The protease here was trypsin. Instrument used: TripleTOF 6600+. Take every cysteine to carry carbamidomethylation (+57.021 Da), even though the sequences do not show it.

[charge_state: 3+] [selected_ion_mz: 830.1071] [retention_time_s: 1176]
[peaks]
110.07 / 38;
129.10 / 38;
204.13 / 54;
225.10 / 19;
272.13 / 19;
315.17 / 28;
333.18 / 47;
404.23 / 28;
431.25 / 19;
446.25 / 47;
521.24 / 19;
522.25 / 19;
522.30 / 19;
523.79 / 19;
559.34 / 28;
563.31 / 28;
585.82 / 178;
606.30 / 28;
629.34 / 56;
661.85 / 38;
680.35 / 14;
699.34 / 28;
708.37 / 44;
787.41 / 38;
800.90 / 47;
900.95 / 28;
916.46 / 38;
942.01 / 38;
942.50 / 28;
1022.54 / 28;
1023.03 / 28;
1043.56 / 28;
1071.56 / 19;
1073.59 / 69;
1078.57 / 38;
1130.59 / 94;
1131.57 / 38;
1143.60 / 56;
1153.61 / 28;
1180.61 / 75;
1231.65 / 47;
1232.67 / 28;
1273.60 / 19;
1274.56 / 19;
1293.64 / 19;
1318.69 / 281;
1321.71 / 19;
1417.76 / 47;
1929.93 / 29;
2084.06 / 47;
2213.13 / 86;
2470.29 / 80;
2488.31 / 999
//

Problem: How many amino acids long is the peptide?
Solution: 25 amino acid residues.

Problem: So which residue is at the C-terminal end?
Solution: That is lysine (K).

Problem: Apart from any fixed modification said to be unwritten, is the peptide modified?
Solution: No modifications to list.

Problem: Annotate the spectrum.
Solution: 2488.31 prec; 1318.69 y14; 585.82 b11 2+; 1130.59 y12; 2213.13 y23; 1180.61 y24 2+; 1073.59 y11; 629.34 b12 2+; 204.13 y2; 333.18 y3; 800.90 b17 2+; 1231.65 y13; 1417.76 y15; 708.37 b14 2+; 787.41 y24 3+; 942.01 y19 2+; 1078.57 b22 2+; 1929.93 b20; 315.17 y3-H2O; 404.23 b4; 559.34 y5; 606.30 b6; 942.50 y9-NH3; 1153.61 b11-NH3; 225.10 int. SH; 1071.56 b10

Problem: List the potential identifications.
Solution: KFGASDKLSHVSTGGGASLELLEGK
Estimated confidence: 0.99